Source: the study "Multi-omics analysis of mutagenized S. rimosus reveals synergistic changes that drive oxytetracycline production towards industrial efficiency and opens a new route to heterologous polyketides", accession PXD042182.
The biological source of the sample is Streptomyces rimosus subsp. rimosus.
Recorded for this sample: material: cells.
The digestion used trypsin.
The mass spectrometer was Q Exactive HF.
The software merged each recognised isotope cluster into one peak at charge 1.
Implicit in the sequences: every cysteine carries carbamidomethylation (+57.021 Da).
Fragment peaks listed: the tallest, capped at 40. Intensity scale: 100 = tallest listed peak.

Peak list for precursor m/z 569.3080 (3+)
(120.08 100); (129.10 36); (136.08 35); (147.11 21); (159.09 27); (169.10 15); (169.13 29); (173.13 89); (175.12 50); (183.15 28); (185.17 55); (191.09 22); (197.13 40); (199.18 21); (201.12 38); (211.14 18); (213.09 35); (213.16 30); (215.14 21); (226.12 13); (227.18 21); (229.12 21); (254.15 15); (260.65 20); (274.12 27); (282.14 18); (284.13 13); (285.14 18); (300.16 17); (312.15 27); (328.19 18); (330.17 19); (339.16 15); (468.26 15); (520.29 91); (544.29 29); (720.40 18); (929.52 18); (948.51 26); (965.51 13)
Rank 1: VLDLAAGTGTSSLPFTR
Probability correct: 90%
Theoretical neutral mass: 1704.9046 Da
Precursor mass error: -1.5 ppm
Share of listed intensity explained: 35%
Bond coverage: 6 of 16
Organism: Streptomyces rimosus
Precursor neutral mass: 1704.902 Da
Stretches of unproven order: V1-L2, L4-T8, G9-S11, S12-L13, P14-T16
Explained peaks: 120.08 = imm. F | 175.12 = y1 | 185.17 = a2 | 213.16 = b2 | 260.65 = y4²⁺ | 300.16 = int(DLA) | 328.19 = b3 | 520.29 = y4 | 720.40 = y6 | 965.51 = y9